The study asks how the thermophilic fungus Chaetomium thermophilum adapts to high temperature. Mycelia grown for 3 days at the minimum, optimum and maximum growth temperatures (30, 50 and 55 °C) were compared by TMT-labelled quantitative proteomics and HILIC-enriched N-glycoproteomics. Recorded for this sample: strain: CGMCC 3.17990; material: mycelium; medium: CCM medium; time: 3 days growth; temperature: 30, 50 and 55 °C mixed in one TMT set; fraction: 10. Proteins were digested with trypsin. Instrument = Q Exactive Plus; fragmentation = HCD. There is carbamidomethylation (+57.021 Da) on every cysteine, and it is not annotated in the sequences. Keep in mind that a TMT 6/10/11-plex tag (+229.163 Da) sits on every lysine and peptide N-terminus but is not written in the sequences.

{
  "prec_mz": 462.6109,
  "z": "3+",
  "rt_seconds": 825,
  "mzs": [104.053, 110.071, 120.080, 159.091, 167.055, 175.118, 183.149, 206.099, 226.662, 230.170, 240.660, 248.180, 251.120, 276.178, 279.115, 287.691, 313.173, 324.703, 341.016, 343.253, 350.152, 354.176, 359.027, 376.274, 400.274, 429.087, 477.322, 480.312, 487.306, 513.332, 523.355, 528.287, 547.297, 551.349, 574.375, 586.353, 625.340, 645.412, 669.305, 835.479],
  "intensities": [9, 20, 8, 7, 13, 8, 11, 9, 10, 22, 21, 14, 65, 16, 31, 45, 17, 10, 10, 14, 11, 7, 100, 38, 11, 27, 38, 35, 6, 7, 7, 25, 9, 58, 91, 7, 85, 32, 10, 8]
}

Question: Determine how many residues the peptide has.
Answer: Residue count: 11.

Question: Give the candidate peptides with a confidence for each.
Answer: LHAPLPGAQPR, almost certain

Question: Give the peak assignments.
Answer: [(110.071, "immonium H"), (175.118, "y1"), (230.170, "whole tag"), (240.660, "b2^2"), (276.178, "b3^2"), (313.173, "y6^2"), (324.703, "b4^2"), (343.253, "b1"), (354.176, "int. PGAQ"), (480.312, "b2"), (523.355, "a3"), (528.287, "y5"), (551.349, "b3"), (625.340, "y6"), (835.479, "y8")]

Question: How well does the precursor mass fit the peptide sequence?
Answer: Computed m/z 462.6120, giving -2.4 ppm error.

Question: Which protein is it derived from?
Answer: Cytochrome P450 monooxygenase-like protein (CTHT_0042440, G0SAI8, Chaetomium thermophilum), residues 34 to 44.